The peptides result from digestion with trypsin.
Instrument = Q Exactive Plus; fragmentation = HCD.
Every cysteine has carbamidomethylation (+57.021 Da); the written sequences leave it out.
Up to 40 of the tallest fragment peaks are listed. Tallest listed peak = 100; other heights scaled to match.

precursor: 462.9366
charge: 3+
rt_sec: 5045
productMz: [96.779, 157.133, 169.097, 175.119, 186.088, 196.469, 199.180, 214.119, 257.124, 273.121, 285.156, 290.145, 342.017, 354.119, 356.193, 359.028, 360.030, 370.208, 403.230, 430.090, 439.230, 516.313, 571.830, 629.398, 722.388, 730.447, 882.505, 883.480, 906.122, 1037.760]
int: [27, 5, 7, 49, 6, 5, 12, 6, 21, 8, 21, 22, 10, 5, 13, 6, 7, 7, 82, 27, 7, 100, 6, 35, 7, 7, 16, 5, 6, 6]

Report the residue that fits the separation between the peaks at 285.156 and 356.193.
The step is 71.037; alanine (A) has residue mass 71.037 and matches it.

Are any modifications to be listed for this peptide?
Modifications to report: none.

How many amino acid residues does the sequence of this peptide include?
13 residues.

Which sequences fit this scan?
VNAAISTTLLLDR
How sure: 0.99

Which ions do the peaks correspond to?
y1 = 175.119 | internal NA = 186.088 | b2 = 214.119 | internal NAA = 257.124 | y2-NH3 = 273.121 | b3 = 285.156 | y2 = 290.145 | b4 = 356.193 | internal NAAI = 370.208 | y3 = 403.230 | y4 = 516.313 | y5 = 629.398 | y6 = 730.447

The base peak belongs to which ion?
Peak m/z 516.313 -> y4: the last 4 residues (LLDR), charge 1+.